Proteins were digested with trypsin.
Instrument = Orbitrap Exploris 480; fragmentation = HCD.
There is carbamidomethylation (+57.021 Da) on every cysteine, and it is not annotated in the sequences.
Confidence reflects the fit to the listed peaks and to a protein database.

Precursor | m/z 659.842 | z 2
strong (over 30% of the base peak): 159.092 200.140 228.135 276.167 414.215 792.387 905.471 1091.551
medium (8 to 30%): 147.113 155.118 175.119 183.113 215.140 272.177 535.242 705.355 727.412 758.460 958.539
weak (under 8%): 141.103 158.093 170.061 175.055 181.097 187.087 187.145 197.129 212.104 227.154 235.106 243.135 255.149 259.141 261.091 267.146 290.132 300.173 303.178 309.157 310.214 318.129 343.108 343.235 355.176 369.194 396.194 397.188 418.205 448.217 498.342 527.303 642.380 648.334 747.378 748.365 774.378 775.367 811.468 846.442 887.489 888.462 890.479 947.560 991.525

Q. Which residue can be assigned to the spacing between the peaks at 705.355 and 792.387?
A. Measured gap 87.032 versus residue mass 87.032: a match to serine (S).

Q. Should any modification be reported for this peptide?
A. No, nothing to report.

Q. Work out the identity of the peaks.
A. 175.119 is y1, 276.167 is y2, 448.217 is y4, 648.334 is y6, 705.355 is y7, 792.387 is y8, 905.471 is y9, 1091.551 is y10, 228.135 is b2, 414.215 is b3, 527.303 is b4, 158.093 is y1-17, 259.141 is y2-17, 774.378 is y8-18, 775.367 is y8-17, 397.188 is b3-17, 200.140 is a2, 272.177 is int. LW-28, 300.173 is int. LW, 159.092 is immonium W

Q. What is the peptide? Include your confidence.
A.
#1 NLWISGLSGDTR, very strong